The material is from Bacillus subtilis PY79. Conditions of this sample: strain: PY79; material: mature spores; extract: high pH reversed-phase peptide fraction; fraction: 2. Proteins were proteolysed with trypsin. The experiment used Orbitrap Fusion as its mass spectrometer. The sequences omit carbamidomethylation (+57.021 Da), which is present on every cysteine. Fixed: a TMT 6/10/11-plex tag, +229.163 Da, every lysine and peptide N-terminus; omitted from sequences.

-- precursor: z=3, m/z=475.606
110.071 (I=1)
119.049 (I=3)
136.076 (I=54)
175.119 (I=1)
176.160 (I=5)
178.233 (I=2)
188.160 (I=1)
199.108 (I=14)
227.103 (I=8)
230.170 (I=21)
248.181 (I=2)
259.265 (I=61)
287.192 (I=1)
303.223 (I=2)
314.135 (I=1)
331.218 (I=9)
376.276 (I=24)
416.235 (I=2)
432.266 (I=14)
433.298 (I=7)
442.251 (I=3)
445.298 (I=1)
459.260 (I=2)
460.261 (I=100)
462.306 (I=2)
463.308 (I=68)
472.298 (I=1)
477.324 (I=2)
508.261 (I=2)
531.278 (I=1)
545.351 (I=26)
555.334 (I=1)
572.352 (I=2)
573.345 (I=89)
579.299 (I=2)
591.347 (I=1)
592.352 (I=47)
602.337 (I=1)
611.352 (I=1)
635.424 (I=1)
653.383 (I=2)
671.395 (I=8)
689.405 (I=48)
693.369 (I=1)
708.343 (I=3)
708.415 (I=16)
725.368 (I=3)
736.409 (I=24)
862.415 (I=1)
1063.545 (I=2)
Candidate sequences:
  TELYPESK (very strong, 99%)
Modifications: only the fixed ones
Chemical formula: C59[13C]8H107N11[15N]2O20
Explained intensity: 83%
Backbone bonds with an ion: 7 of 7
Protein match: Quinol oxidase subunit 1 (qoxB, P34956)
Location: 569-576
Measured neutral mass: 1423.796 Da
Interpreted peaks: 460.26 [b2+]; 573.35 [b3+]; 463.31 [y2+]; 136.08 [imm Y]; 689.41 [y4+]; 592.35 [y3+]; 545.35 [a3+]; 376.28 [y1+]; 736.41 [b4+]; 230.17 [whole tag]; 708.42 [a4+]; 432.27 [a2+]; 199.11 [int PE-CO]; 331.22 [b1+]; 671.40 [y4-H2O+]; 227.10 [int PE]; 442.25 [b2-H2O+]; 303.22 [a1+]; 445.30 [y2-H2O+]; 555.33 [b3-H2O+]; 314.14 [int PES]